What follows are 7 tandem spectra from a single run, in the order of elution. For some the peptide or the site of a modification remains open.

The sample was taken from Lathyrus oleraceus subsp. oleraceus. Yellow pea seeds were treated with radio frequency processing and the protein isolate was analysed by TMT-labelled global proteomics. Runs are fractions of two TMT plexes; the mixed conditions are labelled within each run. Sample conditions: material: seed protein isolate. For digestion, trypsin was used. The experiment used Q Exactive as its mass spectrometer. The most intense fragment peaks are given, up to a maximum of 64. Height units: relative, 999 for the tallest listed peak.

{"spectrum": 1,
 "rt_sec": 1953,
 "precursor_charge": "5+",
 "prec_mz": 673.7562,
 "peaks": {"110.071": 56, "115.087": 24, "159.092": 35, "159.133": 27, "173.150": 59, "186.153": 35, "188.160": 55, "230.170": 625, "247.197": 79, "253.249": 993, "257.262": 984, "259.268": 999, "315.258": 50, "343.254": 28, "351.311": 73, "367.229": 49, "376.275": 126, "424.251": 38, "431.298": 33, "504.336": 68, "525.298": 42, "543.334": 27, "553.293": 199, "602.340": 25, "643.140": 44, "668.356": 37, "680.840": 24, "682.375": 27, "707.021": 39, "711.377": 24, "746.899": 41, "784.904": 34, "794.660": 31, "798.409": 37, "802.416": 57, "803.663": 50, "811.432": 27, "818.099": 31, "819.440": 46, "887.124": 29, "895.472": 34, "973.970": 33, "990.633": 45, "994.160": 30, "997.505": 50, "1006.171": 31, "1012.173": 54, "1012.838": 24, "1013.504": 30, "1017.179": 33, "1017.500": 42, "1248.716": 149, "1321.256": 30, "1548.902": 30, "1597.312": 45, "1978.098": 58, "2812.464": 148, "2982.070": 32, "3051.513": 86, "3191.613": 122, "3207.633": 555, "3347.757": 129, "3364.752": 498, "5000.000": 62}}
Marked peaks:
cleaved tag: 230.170
parent: 3364.752
b3: 553.293
y6: 1248.716
y16: 2812.464
y1: 376.275
y2: 504.336
y10: 1978.098
y9-17^2: 802.416
immonium H: 110.071
b1: 367.229
y4: 990.633
a3: 525.298
y8^2: 746.899
b2: 424.251
immonium W: 159.092
b5: 895.472
y3^2: 431.298
y7^2: 682.375
Putative peptide: (+229.16)-HGEWRP(+15.99)SYEK(+229.16)QEDEEEK(+229.16)QK(+229.16), 65% / other, 35%
Measured neutral mass: 3363.745 Da

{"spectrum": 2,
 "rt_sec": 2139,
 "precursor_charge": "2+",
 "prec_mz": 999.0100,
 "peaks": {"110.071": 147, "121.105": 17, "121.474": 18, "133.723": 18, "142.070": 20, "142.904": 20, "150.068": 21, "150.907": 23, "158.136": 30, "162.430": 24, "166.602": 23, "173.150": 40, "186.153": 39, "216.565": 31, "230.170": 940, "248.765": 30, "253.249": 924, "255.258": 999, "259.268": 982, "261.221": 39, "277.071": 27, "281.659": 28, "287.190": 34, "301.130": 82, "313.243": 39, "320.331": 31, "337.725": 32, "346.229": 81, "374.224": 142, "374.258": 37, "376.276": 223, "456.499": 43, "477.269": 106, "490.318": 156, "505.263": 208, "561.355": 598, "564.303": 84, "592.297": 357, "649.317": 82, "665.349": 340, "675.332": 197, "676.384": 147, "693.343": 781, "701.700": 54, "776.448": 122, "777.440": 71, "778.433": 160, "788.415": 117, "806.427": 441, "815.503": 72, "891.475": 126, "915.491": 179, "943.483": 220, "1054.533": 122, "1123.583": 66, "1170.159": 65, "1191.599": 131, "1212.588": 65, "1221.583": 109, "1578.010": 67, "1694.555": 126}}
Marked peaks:
cleaved tag: 230.170
b5: 693.343
y3: 561.355
b6: 806.427
b4: 592.297
a5: 665.349
y1: 376.276
b7: 943.483
b3: 505.263
b5-18: 675.332
a7: 915.491
a6: 778.433
y2: 490.318
immonium H: 110.071
b2: 374.224
y8: 1191.599
y6: 891.475
y5: 776.448
y7: 1054.533
b6-18: 788.415
b9: 1221.583
a3: 477.269
a4: 564.303
int(HY): 301.130
a2: 346.229
b1: 287.190
Putative peptide: (+229.16)-GSMSTIHYN(+0.98)TNANK(+229.16), 55% / (+229.16)-GSMSTIHYNTN(+0.98)ANK(+229.16), 45%
The peaks do not settle the modification site.
Measured neutral mass: 1996.005 Da

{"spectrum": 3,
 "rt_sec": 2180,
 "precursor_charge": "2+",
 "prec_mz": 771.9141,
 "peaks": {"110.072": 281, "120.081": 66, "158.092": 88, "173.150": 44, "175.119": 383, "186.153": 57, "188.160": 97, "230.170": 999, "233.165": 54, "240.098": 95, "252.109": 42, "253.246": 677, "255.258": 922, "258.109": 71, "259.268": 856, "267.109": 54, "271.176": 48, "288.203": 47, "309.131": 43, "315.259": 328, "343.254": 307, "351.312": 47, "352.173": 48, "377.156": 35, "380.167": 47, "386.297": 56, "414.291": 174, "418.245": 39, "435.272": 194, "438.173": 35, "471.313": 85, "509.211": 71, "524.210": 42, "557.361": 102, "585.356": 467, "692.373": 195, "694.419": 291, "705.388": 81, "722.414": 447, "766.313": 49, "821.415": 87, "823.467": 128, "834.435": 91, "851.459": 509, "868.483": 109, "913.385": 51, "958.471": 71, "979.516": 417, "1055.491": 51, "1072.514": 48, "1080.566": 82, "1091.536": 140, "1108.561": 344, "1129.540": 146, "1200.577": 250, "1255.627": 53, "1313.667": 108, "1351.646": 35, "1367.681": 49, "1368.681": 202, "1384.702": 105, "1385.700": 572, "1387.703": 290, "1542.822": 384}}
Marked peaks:
cleaved tag: 230.170
b6: 851.459
b4: 585.356
b5: 722.414
b7: 979.516
parent: 1542.822
y1: 175.119
b8: 1108.561
a1: 315.259
b1: 343.254
a5: 694.419
immonium H: 110.072
y10: 1200.577
y5: 692.373
y3: 435.272
b2: 414.291
y9: 1129.540
b8-17: 1091.536
a6: 823.467
a4: 557.361
int(EQ-18): 240.098
b6-17: 834.435
y1-17: 158.092
y6: 821.415
b3: 471.313
a8: 1080.566
b5-17: 705.388
int(NHEQ): 509.211
int(EQ): 258.109
y7: 958.471
immonium F: 120.081
a2: 386.297
int(HE): 267.109
b9: 1255.627
y8-17: 1055.491
y2-17: 271.176
y8: 1072.514
y2: 288.203
int(AGNH): 380.167
int(GNH): 309.131
int(NH): 252.109
int(HEQE): 524.210
y3-17: 418.245
int(GNHE): 438.173
Putative peptide: (+229.16)-LAGNHEQEFLR, 99%
Modifications: a TMT 6/10/11-plex tag on the N-terminus | Matched intensity: 64% | Measured neutral mass: 1541.814 Da

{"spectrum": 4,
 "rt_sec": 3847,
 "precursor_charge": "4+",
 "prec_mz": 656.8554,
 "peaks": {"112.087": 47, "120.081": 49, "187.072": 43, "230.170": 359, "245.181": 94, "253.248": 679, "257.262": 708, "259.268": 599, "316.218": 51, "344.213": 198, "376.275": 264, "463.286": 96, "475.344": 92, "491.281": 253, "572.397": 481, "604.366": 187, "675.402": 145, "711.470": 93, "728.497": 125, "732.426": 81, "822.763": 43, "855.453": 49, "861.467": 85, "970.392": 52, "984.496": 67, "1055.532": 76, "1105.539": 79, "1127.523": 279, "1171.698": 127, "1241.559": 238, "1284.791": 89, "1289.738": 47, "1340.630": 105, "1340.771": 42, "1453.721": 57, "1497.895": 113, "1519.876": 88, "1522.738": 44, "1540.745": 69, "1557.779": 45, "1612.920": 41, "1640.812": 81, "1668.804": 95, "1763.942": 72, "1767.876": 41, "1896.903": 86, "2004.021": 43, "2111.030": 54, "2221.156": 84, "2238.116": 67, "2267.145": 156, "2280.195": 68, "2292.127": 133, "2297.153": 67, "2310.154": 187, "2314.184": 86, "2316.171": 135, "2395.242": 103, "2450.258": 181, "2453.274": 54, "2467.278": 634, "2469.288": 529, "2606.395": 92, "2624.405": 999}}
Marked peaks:
parent: 2624.405
y3: 572.397
cleaved tag: 230.170
b8: 1127.523
y1: 376.275
b2: 491.281
b9: 1241.559
b1: 344.213
b3: 604.366
b4: 675.402
y8: 1171.698
y4: 728.497
y11: 1497.895
b10: 1340.630
a2: 463.286
b13: 1668.804
y4-17: 711.470
y2: 475.344
y9: 1284.791
b15: 1896.903
b6: 861.467
a13: 1640.812
b5: 732.426
y13: 1763.942
b12: 1540.745
b11: 1453.721
a1: 316.218
immonium F: 120.081
immonium R-17: 112.087
b12-18: 1522.738
y16-17: 2004.021
b14: 1767.876
y12: 1612.920
Putative peptide: (+229.16)-NFLAGEEDNVISQVERPVK(+229.16) plus a sodium ion in place of a proton (+21.982 Da), site not determined, 90%
Measured neutral mass: 2623.392 Da

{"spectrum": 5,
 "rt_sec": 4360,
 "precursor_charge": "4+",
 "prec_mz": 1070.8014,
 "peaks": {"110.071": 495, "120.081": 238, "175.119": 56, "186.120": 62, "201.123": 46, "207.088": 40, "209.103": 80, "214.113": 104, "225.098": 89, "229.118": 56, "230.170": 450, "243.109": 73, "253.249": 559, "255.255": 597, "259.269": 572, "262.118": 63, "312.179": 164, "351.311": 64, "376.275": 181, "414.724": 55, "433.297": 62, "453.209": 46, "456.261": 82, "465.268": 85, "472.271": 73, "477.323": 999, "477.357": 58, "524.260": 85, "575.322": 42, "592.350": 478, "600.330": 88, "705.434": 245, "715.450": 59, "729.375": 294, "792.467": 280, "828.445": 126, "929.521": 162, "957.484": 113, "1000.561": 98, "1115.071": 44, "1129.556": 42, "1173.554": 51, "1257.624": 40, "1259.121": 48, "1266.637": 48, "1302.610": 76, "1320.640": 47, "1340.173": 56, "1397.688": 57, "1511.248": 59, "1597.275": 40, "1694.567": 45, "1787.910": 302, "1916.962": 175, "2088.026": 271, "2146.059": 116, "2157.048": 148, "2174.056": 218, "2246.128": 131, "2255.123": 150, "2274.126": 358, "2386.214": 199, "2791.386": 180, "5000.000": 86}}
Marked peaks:
y2: 477.323
immonium H: 110.071
y3: 592.350
cleaved tag: 230.170
b17: 2274.126
b12: 1787.910
b5: 729.375
y5: 792.467
b15: 2088.026
y4: 705.434
immonium F: 120.081
y1: 376.275
b13: 1916.962
y6: 929.521
b16-18: 2157.048
a17: 2246.128
b6: 828.445
b7: 957.484
y7: 1000.561
int(HS): 225.098
b4: 600.330
y6^2: 465.268
y6-18^2: 456.261
int(AH): 209.103
b10: 1302.610
b3: 472.271
int(FN): 262.118
int(EV): 229.118
b9: 1173.554
int(HSLN(+0.98)): 453.209
int(LS): 201.123
y3-17: 575.322
int(HS-18): 207.088
b20-17^2: 1257.624
Putative peptide: (+229.16)-GGQQEVESEEQK(+229.16)EGNSVLSGFNVEFLAHSLN(+0.98)TK(+229.16), 99%
Modifications: a TMT 6/10/11-plex tag on the N-terminus, a TMT 6/10/11-plex tag on K12, deamidation on N31 and a TMT 6/10/11-plex tag on K33 | Matched intensity: 62% | Measured neutral mass: 4279.176 Da

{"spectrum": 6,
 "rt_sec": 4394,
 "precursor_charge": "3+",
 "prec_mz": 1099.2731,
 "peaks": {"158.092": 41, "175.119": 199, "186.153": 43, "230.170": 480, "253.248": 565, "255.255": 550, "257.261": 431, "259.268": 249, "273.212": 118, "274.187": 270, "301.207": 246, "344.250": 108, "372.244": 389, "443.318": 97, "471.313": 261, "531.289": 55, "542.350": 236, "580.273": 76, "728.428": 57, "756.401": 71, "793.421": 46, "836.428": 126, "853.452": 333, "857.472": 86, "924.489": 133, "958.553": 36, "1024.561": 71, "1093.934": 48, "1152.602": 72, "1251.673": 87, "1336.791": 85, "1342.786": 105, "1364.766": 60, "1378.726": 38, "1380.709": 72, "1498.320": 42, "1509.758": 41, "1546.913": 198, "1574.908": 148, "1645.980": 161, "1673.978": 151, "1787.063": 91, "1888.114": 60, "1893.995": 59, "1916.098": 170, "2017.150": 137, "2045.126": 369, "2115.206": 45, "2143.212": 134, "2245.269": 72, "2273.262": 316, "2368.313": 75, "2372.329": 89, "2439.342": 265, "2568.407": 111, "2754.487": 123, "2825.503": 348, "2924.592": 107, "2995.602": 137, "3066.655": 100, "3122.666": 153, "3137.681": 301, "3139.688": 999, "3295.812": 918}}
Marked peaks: -
Putative peptide: none found
Measured neutral mass: 3294.797 Da

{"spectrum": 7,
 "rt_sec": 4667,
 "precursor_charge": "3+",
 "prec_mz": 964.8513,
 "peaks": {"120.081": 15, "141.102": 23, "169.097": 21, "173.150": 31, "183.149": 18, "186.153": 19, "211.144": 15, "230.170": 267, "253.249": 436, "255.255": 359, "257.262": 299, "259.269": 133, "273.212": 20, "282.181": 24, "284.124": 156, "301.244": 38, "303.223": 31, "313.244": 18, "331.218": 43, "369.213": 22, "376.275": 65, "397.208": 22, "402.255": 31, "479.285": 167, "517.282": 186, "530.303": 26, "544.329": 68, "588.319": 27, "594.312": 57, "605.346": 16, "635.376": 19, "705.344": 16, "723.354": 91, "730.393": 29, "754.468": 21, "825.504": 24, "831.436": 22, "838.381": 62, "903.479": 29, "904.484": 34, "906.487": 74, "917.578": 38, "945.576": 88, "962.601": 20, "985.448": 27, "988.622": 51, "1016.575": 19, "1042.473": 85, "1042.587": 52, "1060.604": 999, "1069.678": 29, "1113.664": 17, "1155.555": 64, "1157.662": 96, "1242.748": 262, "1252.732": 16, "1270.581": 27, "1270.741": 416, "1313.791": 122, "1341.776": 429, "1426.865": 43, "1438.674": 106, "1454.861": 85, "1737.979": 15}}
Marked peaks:
b6: 1060.604
b9: 1341.776
b8: 1270.741
cleaved tag: 230.170
a8: 1242.748
b3: 517.282
y2: 479.285
int(PAD): 284.124
a9: 1313.791
y11: 1438.674
b7: 1157.662
y4: 723.354
b5: 945.576
y7: 1042.473
b10: 1454.861
int(DAK[+229.1629]): 544.329
y1: 376.275
y8: 1155.555
y5: 838.381
y3: 594.312
b6-18: 1042.587
b1: 331.218
a10: 1426.865
a5: 917.578
b2: 402.255
a1: 303.223
y6: 985.448
y9: 1270.581
b4: 588.319
int(PLA): 282.181
int(PA-28): 141.102
int(DPLA): 397.208
int(PA): 169.097
int(PL-28): 183.149
y4-18: 705.344
b8-18: 1252.732
immonium F: 120.081
int(PL): 211.144
b13: 1737.979
Putative peptide: [+229.1629]-TADAK[+229.1629]DPLAIPADLGFDEDCK[+229.1629], 90%
Measured neutral mass: 2891.532 Da